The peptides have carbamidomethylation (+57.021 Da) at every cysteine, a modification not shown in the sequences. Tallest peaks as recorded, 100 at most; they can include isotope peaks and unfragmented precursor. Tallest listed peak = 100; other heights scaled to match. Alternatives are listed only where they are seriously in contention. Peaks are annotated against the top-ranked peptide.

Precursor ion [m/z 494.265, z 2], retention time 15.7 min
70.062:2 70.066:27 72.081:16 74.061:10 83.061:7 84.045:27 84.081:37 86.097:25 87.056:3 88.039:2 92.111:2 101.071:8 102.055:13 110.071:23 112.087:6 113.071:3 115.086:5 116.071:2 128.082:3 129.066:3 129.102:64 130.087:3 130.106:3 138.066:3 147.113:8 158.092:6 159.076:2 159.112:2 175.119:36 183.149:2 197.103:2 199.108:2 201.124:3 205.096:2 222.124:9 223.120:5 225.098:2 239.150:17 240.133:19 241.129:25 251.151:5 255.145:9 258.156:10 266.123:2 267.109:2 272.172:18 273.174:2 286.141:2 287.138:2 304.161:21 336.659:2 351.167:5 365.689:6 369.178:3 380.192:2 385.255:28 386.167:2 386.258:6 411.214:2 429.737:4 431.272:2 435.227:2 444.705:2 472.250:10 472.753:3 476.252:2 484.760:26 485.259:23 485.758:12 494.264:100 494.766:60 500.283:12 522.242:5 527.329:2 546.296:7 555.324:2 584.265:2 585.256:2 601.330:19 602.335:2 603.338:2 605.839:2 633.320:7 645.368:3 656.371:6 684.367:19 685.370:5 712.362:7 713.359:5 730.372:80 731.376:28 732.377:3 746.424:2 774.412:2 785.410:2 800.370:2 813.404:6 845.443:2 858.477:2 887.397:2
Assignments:
175.119: y1
304.161: y2
633.320: y5
730.372: y6
365.689: y6²⁺
258.156: b2
555.324: b5
684.367: b6
813.404: b7
158.092: y1-NH3
287.138: y2-NH3
712.362: y6-H2O
435.227: y7-NH3²⁺
241.129: b2-NH3
74.061: a1
527.329: a5
656.371: a6
785.410: a7
494.264: precursor²⁺
70.066: imm. P
84.045: imm. E-H2O
86.097: imm. L/I
102.055: imm. E
112.087: imm. R-NH3
494.766: precursor²⁺ 13C
685.370: b6 13C
713.359: y6-H2O 13C
731.376: y6 13C
732.377: y6 13C2
Sequence: TRPSLEER, very high
Mods: none | Theoretical neutral mass: 986.5145 Da | Matched intensity: 52% | Bonds covered: 5 of 7 | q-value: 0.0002 | Source protein: CTNNA (MEDL_25726, A0A8S3RZT4) | Taxon: Mytilus edulis | Observed mass: 986.515 Da | Residues the ladder does not order: T1-R2, S4-L5

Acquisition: Derived from Mytilus edulis. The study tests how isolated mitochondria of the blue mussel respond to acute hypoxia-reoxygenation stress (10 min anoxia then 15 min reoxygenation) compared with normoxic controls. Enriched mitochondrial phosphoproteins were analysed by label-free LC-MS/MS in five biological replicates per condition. Peptides were produced with trypsin as the protease. The instrument used was Q Exactive.